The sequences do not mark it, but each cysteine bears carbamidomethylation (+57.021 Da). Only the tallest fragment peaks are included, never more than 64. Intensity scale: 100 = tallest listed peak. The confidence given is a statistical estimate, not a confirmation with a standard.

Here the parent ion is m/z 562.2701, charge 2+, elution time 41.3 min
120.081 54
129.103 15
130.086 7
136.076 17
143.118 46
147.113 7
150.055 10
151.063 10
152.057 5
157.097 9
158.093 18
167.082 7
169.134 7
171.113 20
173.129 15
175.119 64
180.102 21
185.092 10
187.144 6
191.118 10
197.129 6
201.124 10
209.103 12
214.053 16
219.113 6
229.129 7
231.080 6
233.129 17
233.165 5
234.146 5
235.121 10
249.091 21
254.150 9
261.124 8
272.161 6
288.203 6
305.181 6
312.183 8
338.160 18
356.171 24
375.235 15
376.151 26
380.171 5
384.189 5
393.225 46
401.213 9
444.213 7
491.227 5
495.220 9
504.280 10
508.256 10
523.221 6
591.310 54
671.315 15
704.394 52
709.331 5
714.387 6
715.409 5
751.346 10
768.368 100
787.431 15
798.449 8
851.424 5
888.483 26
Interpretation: FAHPYDFAR (firm, 99%)
Modified residues: none | Intensity explained: 48% | Cleavages seen: 6 of 8 | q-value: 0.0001 | Organism: Proteus mirabilis | Observed mass: 1122.526 Da | Stretches of unproven order: F1-A2, F7-A8
Assigned peaks: 175.119: y_1, 393.225: y_3, 508.256: y_4, 671.315: y_5, 768.368: y_6, 219.113: b_2, 356.171: b_3, 158.093: y_1-NH3, 229.129: y_2-NH3, 491.227: y_4-NH3, 751.346: y_6-NH3, 444.213: y_7-H2O^2, 338.160: b_3-H2O, 191.118: a_2, 209.103: internal AH, 233.129: internal PY-CO, 235.121: internal HP, 261.124: internal PY, 376.151: internal PYD, 523.221: internal PYDF, 120.081: immonium F, 136.076: immonium Y
Looks chimeric with: AVTM(ox)ISESLR/2 at m/z 561.79, with 171.113: b_2, 272.161: b_3, 288.203: y_2, 375.235: y_3, 504.280: y_4, 591.310: y_5, 704.394: y_6, 851.424: y_7

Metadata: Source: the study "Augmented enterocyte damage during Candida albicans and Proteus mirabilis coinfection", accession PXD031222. Organisms in this study: Candida albicans and Proteus mirabilis HI4320. Conditions of this sample: strain: HI4320; medium: KBM cell culture medium; treatment: none (unconditioned medium); time: 5 h. The digesting enzyme was trypsin. Acquisition was done on Q Exactive HF.